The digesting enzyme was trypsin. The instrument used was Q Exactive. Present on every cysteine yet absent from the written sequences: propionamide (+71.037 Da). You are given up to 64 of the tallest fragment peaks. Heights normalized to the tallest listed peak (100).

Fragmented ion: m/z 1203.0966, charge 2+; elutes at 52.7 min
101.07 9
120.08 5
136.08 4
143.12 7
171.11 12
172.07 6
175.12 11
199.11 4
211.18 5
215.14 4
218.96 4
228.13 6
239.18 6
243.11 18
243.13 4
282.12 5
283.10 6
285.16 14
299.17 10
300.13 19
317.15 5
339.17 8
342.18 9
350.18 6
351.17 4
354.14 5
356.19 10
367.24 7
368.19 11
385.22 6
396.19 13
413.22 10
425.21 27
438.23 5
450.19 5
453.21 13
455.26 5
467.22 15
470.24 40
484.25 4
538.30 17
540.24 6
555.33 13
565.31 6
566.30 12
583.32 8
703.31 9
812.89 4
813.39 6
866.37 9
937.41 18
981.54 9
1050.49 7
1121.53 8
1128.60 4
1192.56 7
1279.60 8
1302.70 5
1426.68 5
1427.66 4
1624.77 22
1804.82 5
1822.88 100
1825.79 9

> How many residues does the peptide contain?
The peptide is 22 residues long.

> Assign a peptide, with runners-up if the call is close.
* AVQNGIPTPTFSAAIAYYDSYR [0.99]

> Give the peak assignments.
1822.88 (y16); 470.24 (b5); 425.21 (y3); 1624.77 (y14); 300.13 (int(QNG)); 937.41 (y7); 243.11 (int(QN)); 285.16 (int(NGI)); 396.19 (b4-NH3); 555.33 (a6); 453.21 (b5-NH3); 566.30 (b6-NH3); 171.11 (b2); 175.12 (y1); 299.17 (b3); 413.22 (b4); 342.18 (int(VQN)); 866.37 (y6); 101.07 (Imm-Q); 703.31 (y5); 583.32 (b6); 1121.53 (y9); 1279.60 (y11); 1050.49 (y8); 1192.56 (y10); 143.12 (a2); 813.39 (y14 2+ isotope); 565.31 (b6-H2O); 385.22 (a4); 540.24 (y4); 172.07 (int(NG)); 228.13 (int(VQ)); 120.08 (Imm-F); 812.89 (y14 2+); 136.08 (Imm-Y); 199.11 (int(PT))

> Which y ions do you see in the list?
y1, y3, y4, y5, y6, y7, y8, y9, y10, y11, y14 and y16.

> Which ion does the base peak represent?
The peak at m/z 1822.88 is the ion y16, which here means the last 16 residues (PTPTFSAAIAYYDSYR), charge 1+.

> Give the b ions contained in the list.
b2, b3, b4, b5 and b6.

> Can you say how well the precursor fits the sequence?
The theoretical value, m/z 1203.0922, yields a relative error of +3.6 ppm.